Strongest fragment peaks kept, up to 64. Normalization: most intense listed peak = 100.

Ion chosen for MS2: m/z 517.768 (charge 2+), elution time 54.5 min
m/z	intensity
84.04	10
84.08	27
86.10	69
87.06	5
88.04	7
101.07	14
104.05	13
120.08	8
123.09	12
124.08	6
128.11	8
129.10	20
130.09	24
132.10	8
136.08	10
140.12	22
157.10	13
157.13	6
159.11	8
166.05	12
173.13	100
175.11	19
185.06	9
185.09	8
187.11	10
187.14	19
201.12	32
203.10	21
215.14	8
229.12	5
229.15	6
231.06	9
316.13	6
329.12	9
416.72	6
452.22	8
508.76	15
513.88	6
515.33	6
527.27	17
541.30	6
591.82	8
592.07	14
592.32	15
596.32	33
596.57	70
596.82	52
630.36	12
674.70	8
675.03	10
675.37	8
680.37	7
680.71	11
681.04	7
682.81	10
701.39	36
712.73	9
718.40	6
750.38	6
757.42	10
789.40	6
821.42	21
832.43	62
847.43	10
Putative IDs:
#1 TTMADRINL [0.99]
Mods: none
Monoisotopic mass: 1033.5226 Da
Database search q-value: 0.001
Source protein: Transcription initiation factor IIB (GTF2B, Q00403)
Organism: Homo sapiens
Measured neutral mass: 1033.521 Da
Fragment ions: 86.10 (imm L/I), 87.06 (imm N), 88.04 (imm D), 104.05 (imm M), 132.10 (y1), 175.11 (a2), 185.09 (b2-H2O), 203.10 (b2), 229.12 (y2-NH3), 316.13 (b3-H2O), 416.72 (y7^2), 452.22 (b8^2), 508.76 (precursor-H2O^2), 515.33 (y4), 630.36 (y5), 701.39 (y6), 789.40 (b7), 832.43 (y7)

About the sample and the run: The origin of the sample is Homo sapiens. Sample conditions: run type: fraction series; strain: SK-N-MC expressing HLA-A*02:01; material: cells; health: Ewing sarcoma; treatment: interferon gamma; dose: 100 IU/mL; time: 24 h; extract: HLA class I peptides (bb7.2 immunoprecipitation); fraction: 9. The peptides under study were measured in the absence of a protease digestion step. Tandem mass spectra were obtained on Orbitrap Fusion by means of HCD fragmentation.